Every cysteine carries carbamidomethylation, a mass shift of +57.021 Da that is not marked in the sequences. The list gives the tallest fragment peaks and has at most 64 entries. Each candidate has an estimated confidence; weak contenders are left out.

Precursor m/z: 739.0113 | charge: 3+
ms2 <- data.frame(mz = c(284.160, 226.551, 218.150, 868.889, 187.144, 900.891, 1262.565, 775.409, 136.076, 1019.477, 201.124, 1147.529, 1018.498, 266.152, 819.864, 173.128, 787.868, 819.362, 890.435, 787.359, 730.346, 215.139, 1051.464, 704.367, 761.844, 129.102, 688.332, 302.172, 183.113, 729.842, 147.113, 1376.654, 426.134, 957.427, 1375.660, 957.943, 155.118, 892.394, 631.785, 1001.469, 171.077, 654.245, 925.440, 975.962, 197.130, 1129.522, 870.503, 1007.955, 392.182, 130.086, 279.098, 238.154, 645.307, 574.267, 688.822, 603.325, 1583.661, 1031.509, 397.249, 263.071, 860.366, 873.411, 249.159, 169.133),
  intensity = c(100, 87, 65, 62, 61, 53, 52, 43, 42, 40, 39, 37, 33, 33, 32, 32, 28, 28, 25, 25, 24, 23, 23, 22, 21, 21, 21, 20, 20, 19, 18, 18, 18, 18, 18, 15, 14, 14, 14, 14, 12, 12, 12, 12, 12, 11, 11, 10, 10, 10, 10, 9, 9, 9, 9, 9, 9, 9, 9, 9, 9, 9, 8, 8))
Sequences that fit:
  ISTLYDM[Oxidation]LDEQDATNRDAK [99%]
Modified residues: oxidation on M7
Monoisotopic mass: 2214.0110 Da
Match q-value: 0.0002
Annotation: 147.113 is y1, 218.150 is y2, 603.325 is y5, 704.367 is y6, 775.409 is y7, 890.435 is y8, 1018.498 is y9, 1147.529 is y10, 574.267 is y10^2+, 1262.565 is y11, 631.785 is y11^2+, 1375.660 is y12, 688.332 is y12^2+, 761.844 is y13^2+, 819.362 is y14^2+, 900.891 is y15^2+, 957.427 is y16^2+, 1007.955 is y17^2+, 1051.464 is y18^2+, 201.124 is b2, 302.172 is b3, 129.102 is y1-18, 130.086 is y1-17, 873.411 is y8-17, 1001.469 is y9-17, 1129.522 is y10-18, 729.842 is y13-64^2+, 787.359 is y14-64^2+, 868.889 is y15-64^2+, 975.962 is y17-64^2+, 1019.477 is y18-64^2+, 183.113 is b2-18, 284.160 is b3-18, 397.249 is b4-18, 173.128 is a2, 187.144 is int. TL-28, 197.130 is int. TL-18, 215.139 is int. TL, 263.071 is int. DM[Oxidation], 279.098 is int. YD, 392.182 is int. LYD, 426.134 is int. YDM[Oxidation], 136.076 is imm Y, 730.346 is y13-64^2+ 13C, 819.864 is y14^2+ 13C, 1376.654 is y12 13C

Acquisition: This sample is of Fomitopsis pinicola origin. The protease used was trypsin. Data were collected on Orbitrap Exploris 480.